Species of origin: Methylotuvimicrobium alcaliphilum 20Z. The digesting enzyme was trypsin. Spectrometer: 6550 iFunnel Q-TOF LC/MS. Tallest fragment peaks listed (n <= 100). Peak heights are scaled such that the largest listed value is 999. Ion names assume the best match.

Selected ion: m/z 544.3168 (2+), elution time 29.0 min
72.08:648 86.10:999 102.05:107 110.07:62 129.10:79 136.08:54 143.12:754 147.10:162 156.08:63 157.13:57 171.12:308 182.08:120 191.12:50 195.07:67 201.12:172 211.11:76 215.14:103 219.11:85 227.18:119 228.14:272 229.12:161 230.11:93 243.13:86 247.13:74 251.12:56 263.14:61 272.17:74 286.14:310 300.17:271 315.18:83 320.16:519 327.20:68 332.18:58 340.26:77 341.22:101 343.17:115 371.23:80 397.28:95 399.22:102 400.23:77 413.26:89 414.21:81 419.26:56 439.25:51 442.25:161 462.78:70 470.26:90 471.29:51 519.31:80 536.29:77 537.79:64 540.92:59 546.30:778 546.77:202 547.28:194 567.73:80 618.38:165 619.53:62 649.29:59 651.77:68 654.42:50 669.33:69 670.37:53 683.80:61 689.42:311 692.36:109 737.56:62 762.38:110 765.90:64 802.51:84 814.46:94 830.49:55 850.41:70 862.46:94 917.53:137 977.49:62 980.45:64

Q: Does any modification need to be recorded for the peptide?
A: No reportable modification.

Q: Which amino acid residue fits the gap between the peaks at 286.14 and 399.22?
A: Observed 113.08, residue mass 113.08, matched to leucine or isoleucine (L/I).

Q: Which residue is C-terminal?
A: The residue is lysine (K).

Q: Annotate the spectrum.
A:
* 519.31 = y5
* 618.38 = y6 +V
* 689.42 = y7 +A
* 802.51 = y8 +L
* 917.53 = y9 +D
* 286.14 = b3 +GID
* 399.22 = b4 +L
* 470.26 = b5 +A
* 670.37 = b7 +VT
* 129.10 = y1-H2O
* 143.12 = a2
* 371.23 = a4
* 72.08 = imm. V
* 86.10 = imm. L/I

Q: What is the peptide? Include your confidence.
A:
1. GIDLAVTTAVK (99%)

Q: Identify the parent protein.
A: Chaperonin GroEL (groL, G4SW72), residues 119 to 129.